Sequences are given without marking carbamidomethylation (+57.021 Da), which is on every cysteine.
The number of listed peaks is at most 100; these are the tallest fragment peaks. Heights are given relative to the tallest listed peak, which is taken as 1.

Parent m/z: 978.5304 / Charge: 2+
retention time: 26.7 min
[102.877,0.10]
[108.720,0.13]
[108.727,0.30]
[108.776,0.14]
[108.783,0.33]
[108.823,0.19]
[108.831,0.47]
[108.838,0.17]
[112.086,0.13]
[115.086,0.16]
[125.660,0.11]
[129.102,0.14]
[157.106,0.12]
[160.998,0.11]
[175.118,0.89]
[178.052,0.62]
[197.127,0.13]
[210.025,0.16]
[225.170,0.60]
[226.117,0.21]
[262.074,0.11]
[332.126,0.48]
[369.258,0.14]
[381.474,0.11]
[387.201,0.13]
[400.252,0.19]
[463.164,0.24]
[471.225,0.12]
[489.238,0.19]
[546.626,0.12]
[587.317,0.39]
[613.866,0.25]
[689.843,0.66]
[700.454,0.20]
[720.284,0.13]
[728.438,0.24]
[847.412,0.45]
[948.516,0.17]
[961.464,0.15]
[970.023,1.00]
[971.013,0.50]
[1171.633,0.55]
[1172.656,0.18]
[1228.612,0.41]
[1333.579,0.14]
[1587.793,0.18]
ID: RIVPYVPQGTKVEQGER (high)
Mods: none | Elemental formula: C86H142N26O26 | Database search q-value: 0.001 | Species: Streptomyces coelicolor | Precursor neutral mass: 1955.046 Da | Residues the ladder does not order: R1-V3, P4-V6, P7-E13, Q14-E16
Fragment assignments: [(970.023, "precursor-NH3²⁺"), (175.118, "y1"), (1228.612, "y11"), (728.438, "b6"), (489.238, "y4"), (1587.793, "y14"), (369.258, "b3"), (112.086, "immonium R-NH3"), (471.225, "y4-H2O"), (157.106, "y1-H2O")]

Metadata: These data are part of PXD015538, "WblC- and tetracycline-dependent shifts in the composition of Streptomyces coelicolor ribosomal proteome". Species sampled: Streptomyces coelicolor A3(2). Recorded for this sample: strain: A3(2); material: 70S ribosome fraction; genotype: wild type; treatment: untreated. The peptides come from proteins digested with trypsin. Which instrument and fragmentation? Q Exactive and HCD.